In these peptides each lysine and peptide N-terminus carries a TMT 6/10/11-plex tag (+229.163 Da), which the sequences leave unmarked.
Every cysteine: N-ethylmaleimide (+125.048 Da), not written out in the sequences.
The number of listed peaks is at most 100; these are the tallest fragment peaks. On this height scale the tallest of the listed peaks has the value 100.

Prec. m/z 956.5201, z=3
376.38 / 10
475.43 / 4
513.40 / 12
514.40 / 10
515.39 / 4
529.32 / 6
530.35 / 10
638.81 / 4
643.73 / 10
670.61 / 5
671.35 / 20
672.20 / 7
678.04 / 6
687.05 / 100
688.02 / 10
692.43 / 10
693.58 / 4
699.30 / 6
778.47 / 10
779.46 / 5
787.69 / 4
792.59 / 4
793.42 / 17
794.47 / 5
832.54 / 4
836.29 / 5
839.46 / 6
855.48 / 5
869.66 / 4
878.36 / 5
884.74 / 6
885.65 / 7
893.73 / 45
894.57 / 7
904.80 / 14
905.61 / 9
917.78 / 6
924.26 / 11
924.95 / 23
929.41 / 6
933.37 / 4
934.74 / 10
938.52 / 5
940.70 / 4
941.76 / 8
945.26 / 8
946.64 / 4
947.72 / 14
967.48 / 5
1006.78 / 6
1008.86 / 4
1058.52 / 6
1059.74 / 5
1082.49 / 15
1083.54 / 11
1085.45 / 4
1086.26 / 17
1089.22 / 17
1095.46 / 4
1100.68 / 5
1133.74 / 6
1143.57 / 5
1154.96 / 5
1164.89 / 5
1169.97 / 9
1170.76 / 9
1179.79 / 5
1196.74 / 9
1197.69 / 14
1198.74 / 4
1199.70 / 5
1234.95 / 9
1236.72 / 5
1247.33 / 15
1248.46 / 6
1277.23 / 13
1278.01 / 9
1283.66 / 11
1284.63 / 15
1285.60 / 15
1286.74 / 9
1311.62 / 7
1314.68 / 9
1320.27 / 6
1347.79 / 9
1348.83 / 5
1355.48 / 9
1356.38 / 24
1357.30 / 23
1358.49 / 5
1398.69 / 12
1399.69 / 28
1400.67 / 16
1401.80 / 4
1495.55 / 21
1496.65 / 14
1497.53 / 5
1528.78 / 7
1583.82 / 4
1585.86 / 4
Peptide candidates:
#1 AVEYFQDNSPDSPELNKVK, 99%
Modifications: only the fixed ones
Chemical formula: C120[13C]12H206N27[15N]3O40
Theoretical neutral mass: 2866.5321 Da
Error: +2.2 ppm
Interpreted peaks: y1 at 376.38, b3 at 529.32, y5^2+ at 530.35, y8^2+ at 687.05, b4 at 692.43, b4 M+1 at 693.58, y10^2+ at 793.42, y3 at 832.54, b5 at 839.46, y12^2+ at 893.73, b14^2+ at 904.80, y4 at 946.64, b6 at 967.48, b7 at 1082.49, b7 M+1 at 1083.54, y16^2+ at 1169.97, y17^2+ at 1234.95, b9 at 1283.66, y18^2+ at 1284.63, y7 at 1285.60, y7 M+1 at 1286.74, b11 at 1495.55, b11 M+1 at 1496.65

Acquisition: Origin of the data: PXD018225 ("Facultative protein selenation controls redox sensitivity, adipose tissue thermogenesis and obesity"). organism=Mus musculus. Proteins were subjected to digestion with trypsin. Spectra were acquired by CID fragmentation; the instrument was LTQ Orbitrap Velos. MS2 resolution: low (0.5 m/z tolerance).